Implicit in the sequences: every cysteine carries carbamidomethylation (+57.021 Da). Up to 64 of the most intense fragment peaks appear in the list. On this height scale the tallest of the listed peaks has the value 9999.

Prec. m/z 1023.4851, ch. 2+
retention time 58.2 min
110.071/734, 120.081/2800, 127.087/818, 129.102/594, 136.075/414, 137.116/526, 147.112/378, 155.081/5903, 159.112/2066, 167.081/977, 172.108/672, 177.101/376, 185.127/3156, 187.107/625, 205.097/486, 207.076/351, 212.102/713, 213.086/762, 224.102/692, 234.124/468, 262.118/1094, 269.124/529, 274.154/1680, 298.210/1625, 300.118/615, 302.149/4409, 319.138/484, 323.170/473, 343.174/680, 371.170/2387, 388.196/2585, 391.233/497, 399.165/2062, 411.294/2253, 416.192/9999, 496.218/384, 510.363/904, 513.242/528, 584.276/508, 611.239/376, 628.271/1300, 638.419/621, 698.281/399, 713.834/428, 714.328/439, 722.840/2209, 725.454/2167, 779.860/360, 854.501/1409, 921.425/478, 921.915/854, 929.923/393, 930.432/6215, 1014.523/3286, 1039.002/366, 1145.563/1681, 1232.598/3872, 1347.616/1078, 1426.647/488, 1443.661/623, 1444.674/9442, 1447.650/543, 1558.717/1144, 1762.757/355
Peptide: SVPGFNPDSMCESQVIIR[Label:13C(6)15N(4)] [confident]
Formula: C80[13C]6H138N20[15N]4O29S2 | Monoisotopic mass: 2044.9586 Da | Mass error: -1.4 ppm | Explained intensity: 80% | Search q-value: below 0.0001 | Protein match: DNA-directed RNA polymerase I subunit RPA1 (POLR1A, O95602) | Residues: 723-740 | Measured neutral mass: 2044.956 Da | Residues whose order the peaks leave open: S1-V2, P3-F5
Peak identities: 120.081 is imm F, 127.087 is internal PG-CO, 155.081 is internal PG, 159.112 is a2, 177.101 is internal GF-CO, 185.127 is y1, 187.107 is b2, 205.097 is internal GF, 212.102 is internal NP, 213.086 is internal PD, 234.124 is internal FN-CO, 262.118 is internal FN, 298.210 is y2, 300.118 is internal PDS, 302.149 is internal PGF, 319.138 is internal GFN, 323.170 is b4-H2O, 411.294 is y3, 416.192 is internal PGFN, 510.363 is y4, 513.242 is internal PGFNP, 584.276 is b6-H2O, 628.271 is internal PGFNPD, 638.419 is y5, 713.834 is y12-H2O^2, 714.328 is y12-NH3^2, 722.840 is y12^2, 725.454 is y6, 779.860 is y13^2, 854.501 is y7, 921.425 is y16-H2O^2, 921.915 is y16-NH3^2, 930.432 is y16^2, 1014.523 is y8, 1145.563 is y9, 1232.598 is y10, 1347.616 is y11, 1444.674 is y12, 1558.717 is y13

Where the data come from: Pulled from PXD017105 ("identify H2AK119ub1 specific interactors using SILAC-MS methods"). Biological source: Homo sapiens. Recorded for this sample: strain: HEK293T; material: nuclear extract pull-down; extract: mononucleosome pull-down, in-gel digest; bait: H2AK119ub1 mononucleosome and unmodified H2A mononucleosome mixed. Protein cleavage by trypsin. Spectra from Q Exactive, fragmentation method HCD.